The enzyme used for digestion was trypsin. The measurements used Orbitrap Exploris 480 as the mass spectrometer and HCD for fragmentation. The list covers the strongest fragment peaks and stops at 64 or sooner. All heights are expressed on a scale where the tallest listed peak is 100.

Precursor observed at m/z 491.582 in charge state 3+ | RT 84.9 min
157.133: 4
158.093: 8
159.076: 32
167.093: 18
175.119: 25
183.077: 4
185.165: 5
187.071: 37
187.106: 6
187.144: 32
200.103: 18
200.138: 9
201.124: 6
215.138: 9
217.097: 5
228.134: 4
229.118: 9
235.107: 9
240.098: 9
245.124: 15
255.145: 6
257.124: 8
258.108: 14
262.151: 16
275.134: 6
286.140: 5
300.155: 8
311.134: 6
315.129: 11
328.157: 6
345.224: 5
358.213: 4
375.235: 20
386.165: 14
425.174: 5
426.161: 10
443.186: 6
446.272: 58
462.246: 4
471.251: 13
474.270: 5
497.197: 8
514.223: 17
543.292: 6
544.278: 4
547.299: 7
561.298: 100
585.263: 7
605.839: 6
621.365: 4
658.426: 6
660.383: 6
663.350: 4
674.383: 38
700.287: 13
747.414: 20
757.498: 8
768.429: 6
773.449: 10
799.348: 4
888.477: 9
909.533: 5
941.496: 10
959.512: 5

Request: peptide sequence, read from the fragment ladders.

The 3+ precursor ion, m/z 491.582, has neutral mass 1471.724 Da.

y series read C-terminus first; origin at water plus a proton (19.018):
y1 175.119: +156.101 = R
y2 262.151: +87.032 = S
y3 375.235: +113.084 = L/I
y4 446.272: +71.037 = A
y5 561.298: +115.026 = D
y6 674.383: +113.085 = L/I
y7 773.449: +99.066 = V
y8 888.477: +115.028 = D
y9 959.512: +71.035 = A
Step from the last y ion to MH+: 513.22 = a gap (residues unknown)

b series read N-terminus first; origin at a proton (1.007):
b? 187.071: +186.064 = a gap that may be W, or A + D, or E + G (this step gives no order)
b? 258.108: +71.037 = A
b? 386.165: +128.057 = Q
b? 514.223: +128.058 = Q
b? 585.263: +71.040 = A
b? 700.287: +115.024 = D

The steps fix {186.064}AQQADVLDALSR, where a mass stands for residues that they leave open. Any L could be I.

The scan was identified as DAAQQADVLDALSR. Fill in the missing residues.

DA accounts for the 186.064 gap (calc. 186.064).
Its calculated mass is 1471.727 Da, and the precursor gives 1471.724.

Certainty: very high
Peak identities: 175.119 (y1) | 262.151 (y2) | 375.235 (y3) | 446.272 (y4) | 561.298 (y5) | 674.383 (y6) | 773.449 (y7) | 888.477 (y8) | 959.512 (y9) | 187.071 (b2) | 258.108 (b3) | 386.165 (b4) | 514.223 (b5) | 585.263 (b6) | 700.287 (b7) | 158.093 (y1-NH3) | 245.124 (y2-NH3) | 543.292 (y5-H2O) | 941.496 (y9-H2O) | 471.251 (y9-H2O^2+) | 240.098 (b3-H2O) | 497.197 (b5-NH3) | 159.076 (a2) | 200.103 (int AQ) | 201.124 (int LS) | 229.118 (int LD) | 257.124 (int QQ) | 286.140 (int ADV) | 300.155 (int LDA) | 315.129 (int QAD) | 443.186 (int QQAD)